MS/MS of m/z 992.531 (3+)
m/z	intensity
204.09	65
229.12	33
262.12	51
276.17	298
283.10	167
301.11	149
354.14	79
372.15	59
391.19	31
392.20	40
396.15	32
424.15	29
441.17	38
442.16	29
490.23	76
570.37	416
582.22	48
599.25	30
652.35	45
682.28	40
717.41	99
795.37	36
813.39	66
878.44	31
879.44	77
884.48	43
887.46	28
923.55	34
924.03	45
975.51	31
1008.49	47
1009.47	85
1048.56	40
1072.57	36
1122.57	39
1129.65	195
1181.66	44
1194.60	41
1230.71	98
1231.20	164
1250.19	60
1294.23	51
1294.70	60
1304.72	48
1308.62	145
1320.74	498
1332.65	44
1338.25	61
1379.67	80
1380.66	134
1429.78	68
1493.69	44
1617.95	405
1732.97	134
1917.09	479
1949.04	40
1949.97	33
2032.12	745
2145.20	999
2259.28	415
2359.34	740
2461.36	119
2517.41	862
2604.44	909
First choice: EGNASGTTLLDALDAILPPSRPTDK(cam)PLR
Assignment confidence: likely, 70%
Lower-ranked matches: n/a
Precursor neutral mass: 2974.571 Da
Assignments: y19 at 2145.20, y24 at 2604.44, y23 at 2517.41, y18 at 2032.12, y21 at 2359.34, y11 at 1320.74, y17 at 1917.09, y4 at 570.37, y14 at 1617.95, y20 2+ at 1129.65, b3-H2O at 283.10, y22 2+ isotope at 1231.20, b3 at 301.11, y15 at 1732.97, y12 2+ at 717.41, y22 2+ at 1230.71, b4-H2O at 354.14, b9-H2O at 813.39, y25 2+ at 1338.25, y23-H2O 2+ at 1250.19, b4 at 372.15, y24-NH3 2+ at 1294.23, b24-H2O 2+ at 1194.60, b5-H2O at 441.17, y16 2+ at 923.55, internal LD at 229.12, b7-H2O at 599.25, b5-NH3 at 442.16

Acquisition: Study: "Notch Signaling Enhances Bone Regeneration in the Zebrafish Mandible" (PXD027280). Taxonomy: Danio rerio. Sample conditions: material: regenerating mandible tissue. Protease: trypsin. MS used: Q Exactive HF. Multiply charged fragments may be listed at their singly charged m/z, since the data were charge-deconvoluted.